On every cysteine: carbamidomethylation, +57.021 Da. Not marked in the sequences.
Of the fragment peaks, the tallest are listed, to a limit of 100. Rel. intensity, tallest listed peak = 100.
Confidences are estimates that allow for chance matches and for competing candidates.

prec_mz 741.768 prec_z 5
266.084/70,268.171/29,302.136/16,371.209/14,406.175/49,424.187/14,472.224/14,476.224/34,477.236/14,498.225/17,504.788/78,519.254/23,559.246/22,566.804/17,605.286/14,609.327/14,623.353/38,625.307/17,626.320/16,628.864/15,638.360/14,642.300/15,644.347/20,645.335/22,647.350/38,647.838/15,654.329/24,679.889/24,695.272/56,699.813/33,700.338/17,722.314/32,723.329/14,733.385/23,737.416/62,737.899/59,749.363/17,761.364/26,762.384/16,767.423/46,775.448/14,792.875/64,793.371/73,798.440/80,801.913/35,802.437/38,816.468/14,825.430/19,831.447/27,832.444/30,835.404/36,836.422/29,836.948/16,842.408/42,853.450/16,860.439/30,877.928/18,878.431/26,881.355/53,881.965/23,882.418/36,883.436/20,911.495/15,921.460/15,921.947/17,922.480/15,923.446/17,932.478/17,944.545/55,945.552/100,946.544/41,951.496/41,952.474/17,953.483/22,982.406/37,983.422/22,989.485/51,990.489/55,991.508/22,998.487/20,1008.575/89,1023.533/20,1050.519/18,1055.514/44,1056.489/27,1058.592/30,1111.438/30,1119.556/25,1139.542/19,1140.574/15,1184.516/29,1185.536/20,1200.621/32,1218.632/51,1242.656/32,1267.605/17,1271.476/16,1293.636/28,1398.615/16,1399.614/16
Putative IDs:
1) LFYHKPQFAILDECTSAVSVDVEGYIYSHCR (prob. 90%)
Modifications: only the fixed ones; Chemical formula: C167H246N42O50S2; Calculated mass: 3703.7439 Da; Intensity explained: 22%; Bond coverage: 16 of 30; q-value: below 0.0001; Protein match: ATP-binding cassette sub-family D member 3 (ABCD3, P28288); Neutral mass: 3703.804 Da
Ions assigned: 559.246 [y4], 566.804 [b9(2+)], 623.353 [b10(2+)], 642.300 [y10(2+)], 679.889 [b11(2+)], 699.813 [y11(2+)], 722.314 [y5], 737.416 [b12(2+)], 749.363 [y12(2+)], 792.875 [y13(2+)], 793.371 [y13(2+) iso1], 801.913 [b13(2+)], 835.404 [y6], 842.408 [y14(2+)], 877.928 [y15(2+)], 878.431 [y15(2+) iso1], 923.446 [b15-H2O(2+)], 932.478 [b15(2+)], 1184.516 [y9], 1398.615 [y11], 1399.614 [y11 iso1]

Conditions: The sample was obtained from Homo sapiens. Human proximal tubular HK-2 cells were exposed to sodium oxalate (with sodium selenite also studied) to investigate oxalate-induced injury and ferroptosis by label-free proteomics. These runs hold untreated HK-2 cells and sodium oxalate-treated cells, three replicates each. Recorded for this sample: strain: HK-2; material: cells. Enzyme used for proteolysis: trypsin. Instrument: Q Exactive, HCD.